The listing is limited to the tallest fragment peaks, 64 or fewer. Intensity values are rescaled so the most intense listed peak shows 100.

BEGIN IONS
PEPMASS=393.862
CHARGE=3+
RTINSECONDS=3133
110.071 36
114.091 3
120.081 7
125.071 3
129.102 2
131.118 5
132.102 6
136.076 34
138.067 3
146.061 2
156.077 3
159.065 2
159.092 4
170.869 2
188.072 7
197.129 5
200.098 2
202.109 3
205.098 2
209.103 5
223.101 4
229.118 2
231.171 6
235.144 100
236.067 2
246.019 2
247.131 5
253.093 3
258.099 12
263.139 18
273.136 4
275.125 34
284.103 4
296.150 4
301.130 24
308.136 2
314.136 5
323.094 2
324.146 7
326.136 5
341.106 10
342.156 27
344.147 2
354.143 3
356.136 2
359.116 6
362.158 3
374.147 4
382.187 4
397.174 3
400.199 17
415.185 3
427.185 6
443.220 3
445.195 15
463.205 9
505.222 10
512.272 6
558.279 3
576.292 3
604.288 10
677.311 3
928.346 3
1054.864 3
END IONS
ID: HHSTIVYHW, confident
Modifications: none
Molecular formula: C56H74N16O13
Explained intensity: 42%
Bonds covered: 7 of 8
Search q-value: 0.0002
Organism: Homo sapiens
Precursor neutral mass: 1178.564 Da
Assigned peaks: 110.071 is imm. H, 275.125 is b2, 136.076 is imm. Y, 342.156 is y2, 400.199 is internal VYH, 445.195 is b4-18, 505.222 is y3, 604.288 is y4, 463.205 is b4, 324.146 is y2-18, 247.131 is a2, 223.101 is b4-18^2+, 159.092 is imm. W, 558.279 is b5-18, 576.292 is b5, 362.158 is b3, 138.067 is b2^2+, 344.147 is b3-18, 205.098 is y1

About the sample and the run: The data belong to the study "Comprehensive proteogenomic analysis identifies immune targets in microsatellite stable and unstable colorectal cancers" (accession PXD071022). Species of origin: Homo sapiens. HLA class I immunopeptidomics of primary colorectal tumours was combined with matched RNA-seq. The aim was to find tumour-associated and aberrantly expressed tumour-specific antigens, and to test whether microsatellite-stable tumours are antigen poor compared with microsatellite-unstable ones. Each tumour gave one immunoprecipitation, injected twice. The sample: material: primary tumor tissue (colon); clinical group: colorectal adenocarcinoma; extract: HLA class I peptides (W6/32 immunoprecipitation). Sample preparation did not include digestion with a protease. Tandem mass spectra were obtained on Orbitrap Ascend.